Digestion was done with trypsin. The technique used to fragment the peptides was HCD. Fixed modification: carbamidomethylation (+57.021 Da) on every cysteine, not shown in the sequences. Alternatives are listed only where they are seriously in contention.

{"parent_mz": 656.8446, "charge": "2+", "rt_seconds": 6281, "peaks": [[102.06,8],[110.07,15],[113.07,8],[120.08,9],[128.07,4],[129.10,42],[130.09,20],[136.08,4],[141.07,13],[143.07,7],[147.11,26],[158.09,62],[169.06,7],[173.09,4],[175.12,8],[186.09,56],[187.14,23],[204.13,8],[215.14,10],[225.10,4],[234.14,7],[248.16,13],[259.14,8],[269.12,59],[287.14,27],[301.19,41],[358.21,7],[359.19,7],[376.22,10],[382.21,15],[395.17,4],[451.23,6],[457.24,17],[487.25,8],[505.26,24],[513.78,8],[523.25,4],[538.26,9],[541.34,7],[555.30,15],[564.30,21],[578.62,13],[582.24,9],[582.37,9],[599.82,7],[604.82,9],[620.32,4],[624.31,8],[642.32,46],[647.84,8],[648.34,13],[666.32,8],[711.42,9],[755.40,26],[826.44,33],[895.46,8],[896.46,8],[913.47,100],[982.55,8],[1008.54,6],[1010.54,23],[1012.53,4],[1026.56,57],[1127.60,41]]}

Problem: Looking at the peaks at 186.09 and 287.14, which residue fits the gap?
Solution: The gap is 101.05, which matches threonine (T), residue mass 101.05.

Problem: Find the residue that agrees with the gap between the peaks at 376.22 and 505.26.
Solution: The spacing of 129.04 matches glutamate (E), whose residue mass is 129.04.

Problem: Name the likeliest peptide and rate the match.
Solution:
  NATLSALHEQTK [secure]

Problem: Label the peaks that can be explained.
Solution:
913.47 y8
158.09 a2
269.12 b3-H2O
1026.56 y9
186.09 b2
642.32 y5
129.10 y1-H2O
1127.60 y10
826.44 y7
287.14 b3
147.11 y1
755.40 y6
505.26 y4
187.14 internal TL-CO
564.30 y10²⁺
130.09 y1-NH3
457.24 y8²⁺
382.21 b4-H2O
110.07 immonium H
555.30 y10-H2O²⁺
248.16 y2
376.22 y3
215.14 internal TL
896.46 y8-H2O M+1
895.46 y8-H2O
487.25 b5
624.31 y5-H2O
259.14 a3
513.78 y9²⁺
647.84 prec-H2O²⁺
102.06 immonium E
169.06 b2-NH3
359.19 y3-NH3
599.82 y11²⁺
358.21 y3-H2O
451.23 internal ALHE
1008.54 y9-H2O
173.09 internal AT
395.17 internal HEQ

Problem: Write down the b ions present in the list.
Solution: b2, b3 and b5.